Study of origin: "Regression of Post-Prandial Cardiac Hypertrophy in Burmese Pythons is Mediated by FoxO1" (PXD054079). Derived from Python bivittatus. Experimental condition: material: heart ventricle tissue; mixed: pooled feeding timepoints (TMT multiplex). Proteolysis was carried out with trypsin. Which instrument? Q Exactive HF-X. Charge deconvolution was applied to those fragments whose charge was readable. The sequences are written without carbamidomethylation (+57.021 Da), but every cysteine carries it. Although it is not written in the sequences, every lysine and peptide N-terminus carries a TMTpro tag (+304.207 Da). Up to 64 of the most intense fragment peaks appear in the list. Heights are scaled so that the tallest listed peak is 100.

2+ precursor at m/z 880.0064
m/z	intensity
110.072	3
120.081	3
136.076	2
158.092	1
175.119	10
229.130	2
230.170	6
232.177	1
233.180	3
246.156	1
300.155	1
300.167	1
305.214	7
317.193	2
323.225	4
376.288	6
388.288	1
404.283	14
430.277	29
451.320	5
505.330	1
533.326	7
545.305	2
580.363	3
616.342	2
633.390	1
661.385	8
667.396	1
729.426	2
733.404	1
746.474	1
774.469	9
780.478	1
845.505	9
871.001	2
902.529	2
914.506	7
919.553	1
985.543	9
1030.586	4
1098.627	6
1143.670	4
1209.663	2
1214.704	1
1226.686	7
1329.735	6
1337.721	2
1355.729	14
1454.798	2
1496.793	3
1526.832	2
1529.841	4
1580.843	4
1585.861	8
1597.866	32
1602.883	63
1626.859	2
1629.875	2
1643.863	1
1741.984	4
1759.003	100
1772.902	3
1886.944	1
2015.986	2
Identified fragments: y1 175.119, y2 246.156, y3 317.193, y4 430.277, y5 545.305, y6 616.342, y7 729.426, y9 914.506, y10 985.543, y11 1098.627, y12 1226.686, y13 1355.729, b1 404.283, b2 533.326, b3 661.385, b4 774.469, b5 845.505, b6 902.529, b7 1030.586, b8 1143.670, b9 1214.704, b10 1329.735, y1-NH3 158.092, y2-NH3 229.130, y3-NH3 300.167, y12-NH3 1209.663, y13-H2O 1337.721, a1 376.288, a2 505.330, a3 633.390, a4 746.474, precursor-H2O^2 871.001, precursor 1759.003, internal LAD 300.155, whole tag 305.214
Matches:
1. VEQLAGQLADLAAR 99%
PTMs: only the fixed ones | Formula: C70[13C]7H132N20[15N]2O24 | Monoisotopic mass: 1757.9960 Da | Precursor mass error: +1.3 ppm | Bonds covered: 13 of 13 | Taxon: Python bivittatus | Residues whose order the peaks leave open: none